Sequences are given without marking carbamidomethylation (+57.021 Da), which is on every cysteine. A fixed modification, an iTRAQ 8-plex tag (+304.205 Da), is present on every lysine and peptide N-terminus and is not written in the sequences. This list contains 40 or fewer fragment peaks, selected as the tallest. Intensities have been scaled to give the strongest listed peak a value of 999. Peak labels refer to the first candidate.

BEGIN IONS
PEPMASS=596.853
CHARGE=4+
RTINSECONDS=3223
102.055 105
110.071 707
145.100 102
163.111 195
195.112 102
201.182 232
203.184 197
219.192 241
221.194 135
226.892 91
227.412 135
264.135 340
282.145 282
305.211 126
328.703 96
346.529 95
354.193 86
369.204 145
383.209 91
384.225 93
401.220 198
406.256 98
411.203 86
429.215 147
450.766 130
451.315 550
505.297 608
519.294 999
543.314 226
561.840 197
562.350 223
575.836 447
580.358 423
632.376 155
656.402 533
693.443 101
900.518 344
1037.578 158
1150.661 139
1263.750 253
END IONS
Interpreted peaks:
y1 +K 451.315
y2 +E 580.358
y3 +L 693.443
b1 +T 406.256
b2 +H 543.314
b3 +L 656.402
b3^2+ 328.703
b5 +PF 900.518
b5^2+ 450.766
b6 +H 1037.578
b6^2+ 519.294
b6^3+ 346.529
b7 +L 1150.661
b7^2+ 575.836
b7^3+ 384.225
b8 +L 1263.750
b8^2+ 632.376
y2-H2O 562.350
PP internal 195.112
PPS-H2O internal 264.135
PPS internal 282.145
Imm-E 102.055
Imm-H 110.071
whole tag 305.211
Proposed peptides:
1) THLPFHLLPPSFLEK [0.99]
PTMs: only the fixed ones
Formula: C101[13C]14H178N26[15N]2O26
Monoisotopic mass: 2383.3877 Da
Residues whose order the peaks leave open: P4-F5, P9-F12

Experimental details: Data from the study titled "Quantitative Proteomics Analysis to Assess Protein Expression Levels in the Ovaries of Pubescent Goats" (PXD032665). Taxon: Capra hircus. Experimental condition: strain: Anhui white goat; material: ovary; itraq mix: prepubertal and pubertal ovaries. The proteins had been digested by trypsin. The mass spectrometer was Q Exactive HF.